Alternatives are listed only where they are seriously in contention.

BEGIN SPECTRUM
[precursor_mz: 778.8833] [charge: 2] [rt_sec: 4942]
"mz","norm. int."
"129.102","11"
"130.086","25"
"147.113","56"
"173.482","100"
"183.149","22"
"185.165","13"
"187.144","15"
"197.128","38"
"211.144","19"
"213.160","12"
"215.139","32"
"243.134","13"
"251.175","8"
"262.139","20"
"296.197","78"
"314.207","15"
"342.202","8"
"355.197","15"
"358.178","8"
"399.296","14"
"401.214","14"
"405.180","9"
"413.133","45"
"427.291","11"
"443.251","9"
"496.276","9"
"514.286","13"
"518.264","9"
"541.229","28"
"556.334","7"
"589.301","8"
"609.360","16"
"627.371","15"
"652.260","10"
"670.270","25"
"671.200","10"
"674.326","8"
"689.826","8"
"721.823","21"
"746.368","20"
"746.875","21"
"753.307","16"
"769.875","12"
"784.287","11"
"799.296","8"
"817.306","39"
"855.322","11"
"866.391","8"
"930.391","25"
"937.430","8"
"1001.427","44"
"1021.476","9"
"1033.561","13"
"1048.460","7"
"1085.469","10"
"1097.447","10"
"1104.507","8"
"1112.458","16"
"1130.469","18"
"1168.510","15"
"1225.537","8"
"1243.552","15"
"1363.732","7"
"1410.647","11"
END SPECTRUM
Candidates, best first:
  ITVIEALM[Oxidation]EKC[Trioxidation]DK [good]
Elemental formula: C64H113N15O25S2 | Theoretical neutral mass: 1555.7473 Da | Backbone bonds with an ion: 11 of 12 | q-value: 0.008 | Order taken from the database: I1-T2
Peak annotations:
y1: 147.113
y2: 262.139
y3: 413.133
y4: 541.229
y5: 670.270
y6: 817.306
y7: 930.391
y8: 1001.427
y9: 1130.469
y10: 1243.552
b2: 215.139
b3: 314.207
b4: 427.291
b5: 556.334
b6: 627.371
b12: 1410.647
y1-H2O: 129.102
y1-NH3: 130.086
y5-H2O: 652.260
y6-CH4SO: 753.307
y6-H2O: 799.296
y7-CH4SO: 866.391
y8-CH4SO: 937.430
y9-H2O: 1112.458
y10-H2O: 1225.537
b2-H2O: 197.128
b3-H2O: 296.197
b6-H2O: 609.360
a2: 187.144
a4: 399.296
precursor-H2O 2+: 769.875
int. VI-CO: 185.165
int. VI: 213.160
int. IE: 243.134
int. VIE: 342.202
int. M[Oxidation]EK: 405.180
int. TVIE: 443.251
int. LM[Oxidation]EK: 518.264

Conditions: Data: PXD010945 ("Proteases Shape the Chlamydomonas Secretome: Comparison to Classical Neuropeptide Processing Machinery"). Source organism: Chlamydomonas reinhardtii. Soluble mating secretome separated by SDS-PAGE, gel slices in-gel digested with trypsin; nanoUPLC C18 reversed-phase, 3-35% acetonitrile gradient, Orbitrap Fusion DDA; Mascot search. Sample details: material: soluble secretome of mating gametes; extract: SDS-PAGE gel slice, tryptic digest. Enzyme: trypsin. MS instrument: Orbitrap Fusion | fragmentation: HCD.